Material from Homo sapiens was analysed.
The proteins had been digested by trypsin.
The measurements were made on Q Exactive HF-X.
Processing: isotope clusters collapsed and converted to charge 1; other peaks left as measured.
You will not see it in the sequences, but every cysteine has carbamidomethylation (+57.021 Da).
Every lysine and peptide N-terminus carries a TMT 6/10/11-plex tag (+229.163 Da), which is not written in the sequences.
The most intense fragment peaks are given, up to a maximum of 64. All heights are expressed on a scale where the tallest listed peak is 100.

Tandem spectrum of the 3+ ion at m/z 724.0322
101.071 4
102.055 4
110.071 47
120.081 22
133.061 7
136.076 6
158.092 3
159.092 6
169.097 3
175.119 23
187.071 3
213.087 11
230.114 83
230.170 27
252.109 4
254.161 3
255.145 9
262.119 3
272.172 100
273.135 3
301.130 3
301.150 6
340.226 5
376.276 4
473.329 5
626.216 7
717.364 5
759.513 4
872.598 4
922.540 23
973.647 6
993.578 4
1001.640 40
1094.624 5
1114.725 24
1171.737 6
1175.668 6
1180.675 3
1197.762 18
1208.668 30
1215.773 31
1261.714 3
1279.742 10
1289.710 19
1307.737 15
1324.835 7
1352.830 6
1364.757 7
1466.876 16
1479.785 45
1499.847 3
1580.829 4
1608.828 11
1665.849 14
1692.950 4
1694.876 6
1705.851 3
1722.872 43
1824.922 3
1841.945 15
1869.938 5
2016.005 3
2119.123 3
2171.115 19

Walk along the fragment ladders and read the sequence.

Since the precursor at m/z 724.0322 has charge 3+, its neutral mass is 2169.075 Da.

Beginning at water plus a proton (19.018), read the y ions from the C-terminus:
y1 133.061: +114.043 = N
y2 230.114: +97.053 = P
y3 301.150: +71.036 = A
Last y -> MH+ (whole peptide): 1868.93 = an open gap

Reading the b ions from the N-terminus, with a proton (1.007) as the start:
b(n) 922.540: +921.533 = an open gap
b(n) 993.578: +71.038 = A
b(n) 1094.624: +101.046 = T
b(n) 1208.668: +114.044 = N
b(n) 1307.737: +99.069 = V
b(n) 1364.757: +57.020 = G
b(n) 1479.785: +115.028 = D
b(n) 1608.828: +129.043 = E
b(n) 1665.849: +57.021 = G
b(n) 1722.872: +57.023 = G
b(n) 1869.938: +147.066 = F
From the last b ion to the whole peptide (MH+ - H2O): 282.13 = an open gap

That gives {921.533}ATNVGDEGGFAPN; these steps do not settle the rest.

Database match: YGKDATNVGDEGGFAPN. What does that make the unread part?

The gap of 921.533 is (+229.16)-YGK(+229.16)D, calculated 921.533.
The whole peptide comes to 2169.074 Da, against 2169.075 measured.

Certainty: 99%
Peaks accounted for: 102.055 [imm(E)], 120.081 [imm(F)], 133.061 [y1], 136.076 [imm(Y)], 169.097 [int AP], 187.071 [int DA], 213.087 [y2-NH3], 230.114 [y2], 230.170 [cleaved tag], 262.119 [int GGF], 301.150 [y3], 922.540 [b4], 993.578 [b5], 1094.624 [b6], 1180.675 [a7], 1208.668 [b7], 1279.742 [a8], 1307.737 [b8], 1364.757 [b9], 1479.785 [b10], 1580.829 [a11], 1608.828 [b11], 1665.849 [b12], 1694.876 [a13], 1705.851 [b13-NH3], 1722.872 [b13], 1841.945 [a14], 1869.938 [b14]